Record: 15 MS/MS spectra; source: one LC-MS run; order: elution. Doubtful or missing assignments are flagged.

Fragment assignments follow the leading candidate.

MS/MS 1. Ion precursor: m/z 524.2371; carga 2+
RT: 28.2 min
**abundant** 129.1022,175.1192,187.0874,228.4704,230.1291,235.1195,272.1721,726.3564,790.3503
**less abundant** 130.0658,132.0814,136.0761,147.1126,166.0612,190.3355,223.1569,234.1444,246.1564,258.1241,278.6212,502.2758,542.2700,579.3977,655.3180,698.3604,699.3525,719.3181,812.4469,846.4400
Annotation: [(175.1192, "y1"), (230.1291, "a2"), (258.1241, "b2"), (272.1721, "y2"), (655.3180, "y7-CH4SO"), (719.3181, "y7"), (726.3564, "y8-CH4SO"), (790.3503, "y8")]
Shortlist:
- AWAGGM[Oxidation]GEPR (70%)
Neutral mass: 1046.460 Da

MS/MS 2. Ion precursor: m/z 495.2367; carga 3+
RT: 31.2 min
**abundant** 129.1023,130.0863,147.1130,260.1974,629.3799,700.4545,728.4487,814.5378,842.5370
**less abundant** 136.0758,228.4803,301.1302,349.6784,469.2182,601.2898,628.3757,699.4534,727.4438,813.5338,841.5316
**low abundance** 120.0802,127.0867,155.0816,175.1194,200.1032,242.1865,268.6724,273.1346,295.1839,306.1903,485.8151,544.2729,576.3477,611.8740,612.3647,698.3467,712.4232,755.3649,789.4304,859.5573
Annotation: [(129.1023, "y1-H2O"), (130.0863, "y1-NH3"), (136.0758, "imm Y"), (147.1130, "y1"), (273.1346, "a2"), (301.1302, "b2"), (349.6784, "y7++"), (469.2182, "b4"), (544.2729, "y5"), (601.2898, "y6"), (698.3467, "y7"), (755.3649, "y8")]
Shortlist:
- HYPAPYGPGPGQDK (98%)
Mods: none
Chemical formula: C68H94N18O20
Share of listed intensity explained: 38%
Neutral mass: 1482.688 Da
Stretches of unproven order: H1-Y2, P3-A4, P5-Y6, P10-D13

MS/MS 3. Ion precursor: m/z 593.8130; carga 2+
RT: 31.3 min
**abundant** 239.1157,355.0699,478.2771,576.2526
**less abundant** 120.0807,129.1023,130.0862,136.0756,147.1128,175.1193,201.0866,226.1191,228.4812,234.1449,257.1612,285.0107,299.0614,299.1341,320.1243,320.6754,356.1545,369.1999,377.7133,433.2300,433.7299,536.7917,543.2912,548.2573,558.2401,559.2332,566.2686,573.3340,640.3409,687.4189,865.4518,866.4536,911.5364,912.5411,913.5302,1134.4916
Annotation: [(129.1023, "y1-H2O"), (130.0862, "y1-NH3"), (136.0756, "imm Y"), (147.1128, "y1"), (234.1449, "y2"), (536.7917, "y9++")]
Shortlist:
- NPQSYHLLSK (65%)
Neutral mass: 1185.611 Da
Likely interfering peptide: RKEEPPQPQLANGALK, charge 3, m/z 592.66; its peaks: b4 543.2912, y6 573.3340, b5 640.3409, b7 865.4518, y9 911.5364

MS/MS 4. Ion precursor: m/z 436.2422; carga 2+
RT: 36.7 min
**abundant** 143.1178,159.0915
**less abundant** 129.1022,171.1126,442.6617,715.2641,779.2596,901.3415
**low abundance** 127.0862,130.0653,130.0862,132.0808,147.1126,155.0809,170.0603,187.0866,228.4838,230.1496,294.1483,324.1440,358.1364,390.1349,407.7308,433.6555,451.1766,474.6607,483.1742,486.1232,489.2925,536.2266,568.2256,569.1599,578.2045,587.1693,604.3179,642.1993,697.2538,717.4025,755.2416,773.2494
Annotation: [(127.0862, "a2"), (155.0809, "b2"), (159.0915, "imm W"), (294.1483, "y4-NH3++"), (407.7308, "y6++"), (489.2925, "y3"), (604.3179, "y4"), (717.4025, "y5")]
Shortlist:
- GPLDKWR (75%)
Neutral mass: 870.470 Da

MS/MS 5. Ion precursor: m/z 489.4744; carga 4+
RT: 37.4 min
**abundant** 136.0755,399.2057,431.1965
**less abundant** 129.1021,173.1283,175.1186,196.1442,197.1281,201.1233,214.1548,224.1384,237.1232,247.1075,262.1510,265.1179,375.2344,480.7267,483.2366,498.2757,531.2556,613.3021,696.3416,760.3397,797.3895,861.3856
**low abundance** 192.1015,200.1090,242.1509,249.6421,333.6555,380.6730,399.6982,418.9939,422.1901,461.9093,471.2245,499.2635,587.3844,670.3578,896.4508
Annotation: no assignments
Shortlist: not identified
Neutral mass: 1953.868 Da

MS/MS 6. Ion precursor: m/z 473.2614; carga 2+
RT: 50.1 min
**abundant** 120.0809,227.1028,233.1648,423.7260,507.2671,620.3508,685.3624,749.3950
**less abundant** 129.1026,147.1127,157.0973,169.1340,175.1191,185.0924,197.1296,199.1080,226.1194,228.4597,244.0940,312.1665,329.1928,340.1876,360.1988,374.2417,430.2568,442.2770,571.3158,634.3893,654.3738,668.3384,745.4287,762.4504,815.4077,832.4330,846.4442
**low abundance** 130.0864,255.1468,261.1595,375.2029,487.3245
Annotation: [(120.0809, "imm F"), (169.1340, "a2"), (175.1191, "y1"), (197.1296, "b2"), (340.1876, "PEL internal"), (360.1988, "y3"), (375.2029, "y6++"), (423.7260, "y7++"), (507.2671, "y4"), (620.3508, "y5"), (749.3950, "y6"), (846.4442, "y7")]
Shortlist:
- VPELFANR (95%)
Mods: none
Chemical formula: C43H68N12O12
Share of listed intensity explained: 41%
Neutral mass: 944.508 Da
Stretches of unproven order: A6-N7

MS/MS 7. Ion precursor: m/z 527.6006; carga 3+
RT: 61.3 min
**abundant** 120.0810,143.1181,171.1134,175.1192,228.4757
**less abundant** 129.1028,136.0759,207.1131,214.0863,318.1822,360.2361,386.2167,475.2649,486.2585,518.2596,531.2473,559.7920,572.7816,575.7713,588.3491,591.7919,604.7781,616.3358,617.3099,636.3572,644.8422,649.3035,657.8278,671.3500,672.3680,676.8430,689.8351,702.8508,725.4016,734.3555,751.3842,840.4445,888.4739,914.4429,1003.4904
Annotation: no assignments
Shortlist: unknown
Neutral mass: 1579.780 Da

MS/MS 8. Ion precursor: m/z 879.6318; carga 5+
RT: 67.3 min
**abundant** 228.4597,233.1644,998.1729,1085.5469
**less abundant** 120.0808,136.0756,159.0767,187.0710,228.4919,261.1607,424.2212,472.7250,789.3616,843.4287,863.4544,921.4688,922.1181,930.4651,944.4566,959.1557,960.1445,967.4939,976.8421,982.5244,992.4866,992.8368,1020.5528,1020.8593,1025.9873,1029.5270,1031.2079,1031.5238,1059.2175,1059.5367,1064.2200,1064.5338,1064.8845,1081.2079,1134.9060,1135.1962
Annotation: no assignments
Shortlist: no peptide assigned
Neutral mass: 4393.123 Da

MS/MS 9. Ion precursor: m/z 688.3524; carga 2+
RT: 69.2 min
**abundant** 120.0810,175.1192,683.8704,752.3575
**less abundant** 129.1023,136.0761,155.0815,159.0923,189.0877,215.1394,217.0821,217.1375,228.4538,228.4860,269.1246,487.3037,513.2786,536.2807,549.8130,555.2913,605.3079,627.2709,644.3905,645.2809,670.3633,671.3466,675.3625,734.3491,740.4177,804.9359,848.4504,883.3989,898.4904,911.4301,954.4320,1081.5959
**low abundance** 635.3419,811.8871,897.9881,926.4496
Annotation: no assignments
Shortlist: no peptide assigned
Neutral mass: 1374.690 Da

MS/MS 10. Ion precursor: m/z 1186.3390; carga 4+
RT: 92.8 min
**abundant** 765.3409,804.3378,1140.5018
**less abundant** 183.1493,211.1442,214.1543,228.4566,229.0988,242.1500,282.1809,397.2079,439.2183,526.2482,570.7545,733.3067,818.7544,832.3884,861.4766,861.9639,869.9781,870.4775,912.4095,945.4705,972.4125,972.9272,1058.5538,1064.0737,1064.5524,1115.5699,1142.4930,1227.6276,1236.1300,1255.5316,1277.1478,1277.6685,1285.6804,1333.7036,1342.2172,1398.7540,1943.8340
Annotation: no assignments
Shortlist: no peptide assigned
Neutral mass: 4741.327 Da

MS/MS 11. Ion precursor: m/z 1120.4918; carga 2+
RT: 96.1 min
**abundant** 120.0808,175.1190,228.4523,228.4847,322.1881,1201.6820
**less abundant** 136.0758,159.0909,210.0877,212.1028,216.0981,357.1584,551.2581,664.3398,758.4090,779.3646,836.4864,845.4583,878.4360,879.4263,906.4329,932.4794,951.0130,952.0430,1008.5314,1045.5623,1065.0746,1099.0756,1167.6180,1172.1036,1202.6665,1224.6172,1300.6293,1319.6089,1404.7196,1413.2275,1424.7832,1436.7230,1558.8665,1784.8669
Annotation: no assignments
Shortlist: none found
Neutral mass: 2238.969 Da

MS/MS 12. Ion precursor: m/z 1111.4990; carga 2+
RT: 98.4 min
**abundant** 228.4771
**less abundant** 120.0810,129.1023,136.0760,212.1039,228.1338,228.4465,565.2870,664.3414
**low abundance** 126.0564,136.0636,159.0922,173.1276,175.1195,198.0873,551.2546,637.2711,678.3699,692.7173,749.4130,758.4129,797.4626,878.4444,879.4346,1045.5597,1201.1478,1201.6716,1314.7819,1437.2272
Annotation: no assignments
Shortlist: no peptide assigned
Neutral mass: 2220.983 Da

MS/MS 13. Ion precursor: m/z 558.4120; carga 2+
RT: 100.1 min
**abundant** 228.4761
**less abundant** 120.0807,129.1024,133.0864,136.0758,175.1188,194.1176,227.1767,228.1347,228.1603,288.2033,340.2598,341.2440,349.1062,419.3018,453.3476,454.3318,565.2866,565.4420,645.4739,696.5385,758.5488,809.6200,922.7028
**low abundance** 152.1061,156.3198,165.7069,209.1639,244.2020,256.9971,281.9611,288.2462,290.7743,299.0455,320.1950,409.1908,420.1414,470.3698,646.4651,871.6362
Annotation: no assignments
Shortlist: unknown
Neutral mass: 1114.809 Da

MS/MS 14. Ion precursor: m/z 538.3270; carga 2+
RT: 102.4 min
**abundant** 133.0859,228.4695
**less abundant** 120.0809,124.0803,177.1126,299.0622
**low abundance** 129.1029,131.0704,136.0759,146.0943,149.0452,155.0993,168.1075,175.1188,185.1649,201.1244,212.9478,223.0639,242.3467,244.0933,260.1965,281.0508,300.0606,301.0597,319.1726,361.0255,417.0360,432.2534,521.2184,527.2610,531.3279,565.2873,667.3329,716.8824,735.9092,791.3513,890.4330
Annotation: no assignments
Shortlist: unassigned
Neutral mass: 1074.639 Da

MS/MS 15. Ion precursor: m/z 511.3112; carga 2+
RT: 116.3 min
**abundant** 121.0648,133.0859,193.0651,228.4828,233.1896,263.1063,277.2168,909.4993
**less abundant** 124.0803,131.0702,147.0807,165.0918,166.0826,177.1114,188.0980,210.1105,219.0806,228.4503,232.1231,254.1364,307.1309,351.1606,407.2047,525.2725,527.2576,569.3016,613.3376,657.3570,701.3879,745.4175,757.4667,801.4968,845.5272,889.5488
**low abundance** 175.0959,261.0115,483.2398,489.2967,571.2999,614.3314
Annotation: no assignments
Shortlist: no peptide assigned
Neutral mass: 1020.608 Da

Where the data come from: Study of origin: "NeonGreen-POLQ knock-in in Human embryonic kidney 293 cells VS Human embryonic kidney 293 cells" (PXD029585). Sample: Homo sapiens. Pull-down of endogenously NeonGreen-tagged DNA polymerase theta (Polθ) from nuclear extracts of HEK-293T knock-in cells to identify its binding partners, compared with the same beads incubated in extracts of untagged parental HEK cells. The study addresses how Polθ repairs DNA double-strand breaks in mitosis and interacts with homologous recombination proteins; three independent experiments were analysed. The sample was digested using trypsin. The spectra come from Orbitrap Exploris 480, and fragmentation was by HCD.